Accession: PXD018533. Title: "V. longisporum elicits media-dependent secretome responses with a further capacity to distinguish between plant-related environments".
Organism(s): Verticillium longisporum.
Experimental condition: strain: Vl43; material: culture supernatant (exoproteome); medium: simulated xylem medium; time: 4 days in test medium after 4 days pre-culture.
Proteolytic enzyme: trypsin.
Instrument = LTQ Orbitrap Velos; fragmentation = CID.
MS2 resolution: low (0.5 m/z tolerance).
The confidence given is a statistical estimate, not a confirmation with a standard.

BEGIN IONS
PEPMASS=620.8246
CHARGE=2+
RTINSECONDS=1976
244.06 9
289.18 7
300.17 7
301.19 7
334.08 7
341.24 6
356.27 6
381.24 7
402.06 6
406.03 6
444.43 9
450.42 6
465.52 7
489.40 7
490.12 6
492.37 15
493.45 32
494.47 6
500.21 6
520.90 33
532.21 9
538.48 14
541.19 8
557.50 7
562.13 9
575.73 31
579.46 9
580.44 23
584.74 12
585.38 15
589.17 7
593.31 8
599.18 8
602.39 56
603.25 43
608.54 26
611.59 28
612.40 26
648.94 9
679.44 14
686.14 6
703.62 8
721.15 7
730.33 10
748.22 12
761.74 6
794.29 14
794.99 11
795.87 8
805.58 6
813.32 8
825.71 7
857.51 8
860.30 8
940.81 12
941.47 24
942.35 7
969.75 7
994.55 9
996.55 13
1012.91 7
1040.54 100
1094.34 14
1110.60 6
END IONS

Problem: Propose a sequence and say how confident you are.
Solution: TVVFDVSGTSTK
Confidence: secure
Not ruled out: none found

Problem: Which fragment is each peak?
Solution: b3 at 300.17 | y5 at 493.45 | y5 iso1 at 494.47 | y10^2+ at 520.90 | b5 at 562.13 | y6 at 580.44 | y7 at 679.44 | b7-18 at 730.33 | b7 at 748.22 | y8 at 794.29 | b8 at 805.58 | y9 at 941.47 | y9 iso1 at 942.35 | y10 at 1040.54 | b11 at 1094.34

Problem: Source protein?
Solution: Flavin carrier protein 1 like (HYQ45_013431, A0A8I2ZCK2), residues 60 to 71; number of other genes with the same peptide: 4.

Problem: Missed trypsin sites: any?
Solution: No site was missed.

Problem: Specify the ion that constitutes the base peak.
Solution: Assignment for m/z 1040.54: y10, i.e. the last 10 residues (VFDVSGTSTK), charge 1+.